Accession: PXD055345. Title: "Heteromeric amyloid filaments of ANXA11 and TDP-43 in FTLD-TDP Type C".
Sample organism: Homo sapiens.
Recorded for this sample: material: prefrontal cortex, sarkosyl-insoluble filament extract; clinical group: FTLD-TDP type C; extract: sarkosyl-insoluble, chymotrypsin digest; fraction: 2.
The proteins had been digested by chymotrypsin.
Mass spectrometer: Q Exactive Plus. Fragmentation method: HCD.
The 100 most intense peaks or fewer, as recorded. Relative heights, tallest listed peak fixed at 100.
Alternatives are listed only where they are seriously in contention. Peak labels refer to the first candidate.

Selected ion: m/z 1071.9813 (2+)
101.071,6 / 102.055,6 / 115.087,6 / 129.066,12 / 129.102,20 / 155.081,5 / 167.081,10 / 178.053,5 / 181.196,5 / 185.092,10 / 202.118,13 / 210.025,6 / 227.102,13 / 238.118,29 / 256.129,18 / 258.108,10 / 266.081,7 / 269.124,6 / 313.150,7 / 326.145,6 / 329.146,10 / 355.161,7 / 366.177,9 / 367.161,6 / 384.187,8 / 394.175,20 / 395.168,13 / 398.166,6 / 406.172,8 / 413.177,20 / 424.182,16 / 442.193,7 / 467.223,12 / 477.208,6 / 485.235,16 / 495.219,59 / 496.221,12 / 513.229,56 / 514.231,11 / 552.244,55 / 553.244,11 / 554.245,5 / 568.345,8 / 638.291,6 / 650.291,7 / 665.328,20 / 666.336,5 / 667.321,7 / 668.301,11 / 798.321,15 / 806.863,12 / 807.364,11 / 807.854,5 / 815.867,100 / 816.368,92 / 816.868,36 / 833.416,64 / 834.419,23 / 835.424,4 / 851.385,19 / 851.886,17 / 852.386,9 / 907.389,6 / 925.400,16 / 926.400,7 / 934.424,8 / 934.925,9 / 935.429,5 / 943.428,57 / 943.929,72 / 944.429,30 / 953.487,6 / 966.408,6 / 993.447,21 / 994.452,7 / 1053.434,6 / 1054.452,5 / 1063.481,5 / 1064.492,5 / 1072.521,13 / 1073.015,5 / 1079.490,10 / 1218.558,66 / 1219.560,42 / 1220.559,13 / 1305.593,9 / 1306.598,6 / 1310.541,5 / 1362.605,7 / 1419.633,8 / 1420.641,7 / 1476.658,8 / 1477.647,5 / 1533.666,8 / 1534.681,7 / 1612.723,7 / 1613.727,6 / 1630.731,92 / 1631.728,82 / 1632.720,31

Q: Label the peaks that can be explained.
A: 266.081: y2 +SC[Carbamidomethyl], 394.175: y3 +K, 495.219: y4 +T, 552.244: y5 +G, 665.328: y6 +L, 833.416: y8 +PA, 993.447: y9 +C[Carbamidomethyl], 1064.492: y10 +A, 1218.558: y12 +PG, 1305.593: y13 +S, 1362.605: y14 +G, 1419.633: y15 +G, 1476.658: y16 +G, 1533.666: y17 +G, 1630.731: y18 +P, 815.867: y18^2, 851.385: y19^2 +A, 943.428: y21^2 +PS, 129.066: b2 +GA, 258.108: b3 +E, 355.161: b4 +P, 442.193: b5 +S, 513.229: b6 +A, 925.400: b12, 1310.541: b16, 477.208: y4-H2O, 1612.723: y18-H2O, 806.863: y18-H2O^2, 934.424: y21-H2O^2, 424.182: b5-H2O, 907.389: b12-H2O, 101.071: a2, 485.235: a6, 155.081: internal-PG, 167.081: internal-PS-H2O, 185.092: internal-PS, 227.102: internal-EP, 238.118: internal-PSA-H2O, 256.129: internal-PSA, 269.124: internal-PGGG, 313.150: internal-SAPG, 326.145: internal-PGGGG, 413.177: internal-PGGGGS, 467.223: internal-PSAPGG, 568.345: internal-PALGTK, 102.055: immonium E, 496.221: y4+i, 514.231: b6+i, 553.244: y5+i, 554.245: y5+2i, 666.336: y6+i, 807.364: y18-H2O^2+i, 816.368: y18^2+i, 816.868: y18^2+2i, 834.419: y8+i, 835.424: y8+2i, 851.886: y19^2+i, 852.386: y19^2+2i, 926.400: b12+i, 934.925: y21-H2O^2+i, 935.429: y21-H2O^2+2i, 943.929: y21^2+i, 944.429: y21^2+2i, 994.452: y9+i, 1219.560: y12+i, 1220.559: y12+2i, 1306.598: y13+i, 1420.641: y15+i, 1534.681: y17+i, 1613.727: y18-H2O+i, 1631.728: y18+i, 1632.720: y18+2i

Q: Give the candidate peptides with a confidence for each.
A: GAEPSAPGGGGSPGAC[Carbamidomethyl]PALGTKSC[Carbamidomethyl] (confident)